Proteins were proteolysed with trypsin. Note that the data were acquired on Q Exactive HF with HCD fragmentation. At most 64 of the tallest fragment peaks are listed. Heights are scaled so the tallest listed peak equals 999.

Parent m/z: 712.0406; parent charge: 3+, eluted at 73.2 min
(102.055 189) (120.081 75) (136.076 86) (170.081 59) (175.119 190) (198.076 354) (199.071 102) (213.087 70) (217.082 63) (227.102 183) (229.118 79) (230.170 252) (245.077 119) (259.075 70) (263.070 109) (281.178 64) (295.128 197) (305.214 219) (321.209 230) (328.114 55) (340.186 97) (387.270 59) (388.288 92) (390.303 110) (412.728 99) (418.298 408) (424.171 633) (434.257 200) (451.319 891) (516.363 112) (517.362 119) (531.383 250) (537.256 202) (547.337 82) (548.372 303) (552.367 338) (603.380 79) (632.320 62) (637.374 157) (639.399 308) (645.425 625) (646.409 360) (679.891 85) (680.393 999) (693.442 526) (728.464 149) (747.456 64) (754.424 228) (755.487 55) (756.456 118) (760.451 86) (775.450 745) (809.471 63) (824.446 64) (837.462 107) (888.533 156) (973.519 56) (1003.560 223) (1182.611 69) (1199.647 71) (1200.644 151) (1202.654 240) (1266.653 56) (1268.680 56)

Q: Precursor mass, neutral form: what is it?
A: 2133.100 Da, obtained as 3 × (m/z − 1.00728).

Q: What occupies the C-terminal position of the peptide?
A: Residue: lysine (K).

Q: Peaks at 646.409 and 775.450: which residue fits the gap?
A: They sit 129.041 apart, and that matches glutamate (E) (residue mass 129.043).

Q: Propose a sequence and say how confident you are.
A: (tmtpro)-IIDELDTEM(ox)DSTK(tmtpro)
Conf.: 0.99

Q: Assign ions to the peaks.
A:
451.319 y1+
775.450 b4+
418.298 b1+
646.409 b3+
552.367 y2+
639.399 y3+
531.383 b2+
754.424 y4+
1003.560 b6+
305.214 cleaved tag
102.055 imm. E
888.533 b5+
390.303 a1+
837.462 y5-CH4SO+
747.456 a4+

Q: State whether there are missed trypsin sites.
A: The peptide contains none.

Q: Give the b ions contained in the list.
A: b1, b2, b3, b4, b5 and b6.

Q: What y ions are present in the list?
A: y1, y2, y3 and y4.

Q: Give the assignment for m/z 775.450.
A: m/z 775.450 is due to b4+, that is, the first 4 residues (IIDE), charge 1+.